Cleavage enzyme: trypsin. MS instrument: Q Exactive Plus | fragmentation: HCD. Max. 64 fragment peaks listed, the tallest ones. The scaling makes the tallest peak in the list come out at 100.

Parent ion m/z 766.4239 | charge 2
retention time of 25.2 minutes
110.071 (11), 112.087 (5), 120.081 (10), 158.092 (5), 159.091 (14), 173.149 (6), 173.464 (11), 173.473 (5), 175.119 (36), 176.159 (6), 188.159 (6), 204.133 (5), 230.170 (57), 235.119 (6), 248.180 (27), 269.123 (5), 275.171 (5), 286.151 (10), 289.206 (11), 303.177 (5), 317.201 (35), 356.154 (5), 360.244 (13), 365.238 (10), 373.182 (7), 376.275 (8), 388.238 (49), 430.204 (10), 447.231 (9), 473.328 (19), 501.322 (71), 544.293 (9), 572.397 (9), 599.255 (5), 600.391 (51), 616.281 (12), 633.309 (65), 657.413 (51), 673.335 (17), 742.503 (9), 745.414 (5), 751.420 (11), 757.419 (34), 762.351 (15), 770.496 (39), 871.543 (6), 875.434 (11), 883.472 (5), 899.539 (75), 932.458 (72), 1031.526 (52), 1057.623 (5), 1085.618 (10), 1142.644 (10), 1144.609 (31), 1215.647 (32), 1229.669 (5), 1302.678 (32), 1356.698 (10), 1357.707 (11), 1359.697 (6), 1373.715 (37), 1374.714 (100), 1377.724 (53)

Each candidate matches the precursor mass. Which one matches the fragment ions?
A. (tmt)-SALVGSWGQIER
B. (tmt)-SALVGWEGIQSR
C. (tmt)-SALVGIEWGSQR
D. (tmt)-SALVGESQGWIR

Option C: (tmt)-SALVGIEWGSQR. b and y ions matched: 12 for A, 13 for B, 20 for C and 12 for D.

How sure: firm
What each peak is:
  112.087 imm(R-NH3)
  158.092 y1-NH3
  159.091 imm(W)
  175.119 y1
  230.170 intact tag
  286.151 y2-NH3
  289.206 a1
  303.177 y2
  317.201 b1
  360.244 a2
  373.182 y3-NH3
  388.238 b2
  430.204 y4-NH3
  447.231 y4
  473.328 a3
  501.322 b3
  572.397 a4
  600.391 b4
  616.281 y5-NH3
  633.309 y5
  657.413 b5
  742.503 a6
  757.419 precursor-H2O^2+
  762.351 y6
  770.496 b6
  871.543 a7
  875.434 y7
  899.539 b7
  932.458 y8
  1031.526 y9
  1057.623 a8
  1085.618 b8
  1142.644 b9
  1144.609 y10
  1215.647 y11
  1229.669 b10